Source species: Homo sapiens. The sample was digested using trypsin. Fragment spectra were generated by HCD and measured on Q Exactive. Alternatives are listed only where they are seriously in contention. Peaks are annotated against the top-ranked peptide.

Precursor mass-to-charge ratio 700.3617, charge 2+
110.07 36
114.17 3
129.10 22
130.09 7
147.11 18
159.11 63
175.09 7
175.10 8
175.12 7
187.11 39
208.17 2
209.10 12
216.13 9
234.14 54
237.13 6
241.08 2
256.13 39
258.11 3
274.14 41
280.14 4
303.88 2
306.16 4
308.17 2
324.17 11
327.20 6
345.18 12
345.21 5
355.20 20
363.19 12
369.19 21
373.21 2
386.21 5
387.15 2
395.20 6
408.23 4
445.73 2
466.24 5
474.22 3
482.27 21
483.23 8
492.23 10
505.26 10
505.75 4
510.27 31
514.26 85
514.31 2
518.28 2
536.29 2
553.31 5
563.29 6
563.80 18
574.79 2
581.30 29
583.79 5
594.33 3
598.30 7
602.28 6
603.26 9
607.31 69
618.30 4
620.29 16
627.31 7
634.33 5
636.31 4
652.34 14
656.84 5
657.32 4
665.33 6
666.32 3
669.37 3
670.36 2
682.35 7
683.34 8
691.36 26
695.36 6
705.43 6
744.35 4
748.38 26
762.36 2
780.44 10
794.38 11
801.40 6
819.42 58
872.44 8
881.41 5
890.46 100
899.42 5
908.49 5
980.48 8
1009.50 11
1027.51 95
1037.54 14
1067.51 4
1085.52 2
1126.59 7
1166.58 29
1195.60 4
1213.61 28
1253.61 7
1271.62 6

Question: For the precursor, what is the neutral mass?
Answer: Result 1398.709 Da; calc: (m/z − 1.00728) × 2.

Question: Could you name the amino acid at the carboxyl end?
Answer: Lysine [K].

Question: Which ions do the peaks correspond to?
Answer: imm. H 110.07 | y1-H2O 129.10 | y1-NH3 130.09 | y1 147.11 | a2 159.11 | b2 187.11 | internal HA 209.10 | y2-H2O 216.13 | y2 234.14 | internal VH 237.13 | b3-H2O 256.13 | internal QE 258.11 | b3 274.14 | internal HAA 280.14 | internal SVH-H2O 306.16 | internal VHA 308.17 | internal SVH 324.17 | y3-H2O 345.18 | a4 345.21 | b4-H2O 355.20 | y3 363.19 | b4 373.21 | internal QEE 387.15 | internal SVHA 395.20 | internal HAAK 408.23 | y8++ 445.73 | y4-H2O 474.22 | a5 482.27 | y4 492.23 | y9-H2O++ 505.26 | y9-NH3++ 505.75 | b5 510.27 | y9++ 514.26 | a6 553.31 | b6-H2O 563.29 | y10++ 563.80 | b11-H2O++ 574.79 | b6 581.30 | b11++ 583.79 | y11-H2O++ 598.30 | y5-H2O 602.28 | y5-NH3 603.26 | y11++ 607.31 | b12-H2O++ 618.30 | y5 620.29 | b12++ 627.31 | b7-H2O 634.33 | b7 652.34 | y12++ 656.84 | precursor-H2O++ 691.36 | y6 748.38 | b8 780.44 | y7-H2O 801.40 | y7 819.42 | y8-H2O 872.44 | y8 890.46 | b9 908.49 | y9-H2O 1009.50 | y9 1027.51 | b10 1037.54 | y10 1126.59 | b11 1166.58 | y11-H2O 1195.60 | y11 1213.61 | b12 1253.61

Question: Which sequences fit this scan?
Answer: SVSVHAAKQEESK
Assignment confidence: 99%